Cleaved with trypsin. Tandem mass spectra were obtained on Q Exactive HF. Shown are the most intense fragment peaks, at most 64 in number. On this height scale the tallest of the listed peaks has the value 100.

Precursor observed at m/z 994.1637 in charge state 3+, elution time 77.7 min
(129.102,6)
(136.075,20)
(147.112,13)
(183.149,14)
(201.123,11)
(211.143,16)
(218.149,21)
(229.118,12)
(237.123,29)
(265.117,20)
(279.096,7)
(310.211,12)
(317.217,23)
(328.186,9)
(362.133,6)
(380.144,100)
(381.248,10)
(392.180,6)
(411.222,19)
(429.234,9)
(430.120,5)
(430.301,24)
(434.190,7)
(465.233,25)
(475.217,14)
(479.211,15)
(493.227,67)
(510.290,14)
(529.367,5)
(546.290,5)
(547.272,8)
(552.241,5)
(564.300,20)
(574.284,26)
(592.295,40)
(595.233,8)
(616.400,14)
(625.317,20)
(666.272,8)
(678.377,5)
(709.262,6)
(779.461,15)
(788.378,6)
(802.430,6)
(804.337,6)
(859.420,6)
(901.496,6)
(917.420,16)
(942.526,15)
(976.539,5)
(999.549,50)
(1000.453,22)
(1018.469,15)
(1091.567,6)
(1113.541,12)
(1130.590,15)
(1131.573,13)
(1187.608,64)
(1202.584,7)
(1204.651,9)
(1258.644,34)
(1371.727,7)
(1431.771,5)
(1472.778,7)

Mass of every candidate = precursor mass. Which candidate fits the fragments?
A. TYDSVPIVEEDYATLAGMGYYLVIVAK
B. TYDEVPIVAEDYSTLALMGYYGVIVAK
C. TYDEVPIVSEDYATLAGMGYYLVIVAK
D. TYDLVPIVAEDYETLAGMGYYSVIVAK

D

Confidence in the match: 99%
Assigned peaks:
* 147.112 = y1 +K
* 218.149 = y2 +A
* 317.217 = y3 +V
* 430.301 = y4 +I
* 529.367 = y5 +V
* 616.400 = y6 +S
* 779.461 = y7 +Y
* 942.526 = y8 +Y
* 999.549 = y9 +G
* 1130.590 = y10 +M
* 1187.608 = y11 +G
* 1258.644 = y12 +A
* 1371.727 = y13 +L
* 1472.778 = y14 +T
* 265.117 = b2 +TY
* 380.144 = b3 +D
* 493.227 = b4 +L
* 592.295 = b5 +V
* 802.430 = b7 +PI
* 901.496 = b8 +V
* 129.102 = y1-H2O
* 201.123 = y2-NH3
* 362.133 = b3-H2O
* 475.217 = b4-H2O
* 574.284 = b5-H2O
* 237.123 = a2
* 465.233 = a4
* 564.300 = a5
* 183.149 = internal PI-CO
* 211.143 = internal PI
* 229.118 = internal DL
* 279.096 = internal YD
* 310.211 = internal LVP
* 328.186 = internal DLV
* 381.248 = internal PIVA
* 392.180 = internal YDL
* 510.290 = internal PIVAE
* 625.317 = internal PIVAED
* 136.075 = Imm-Y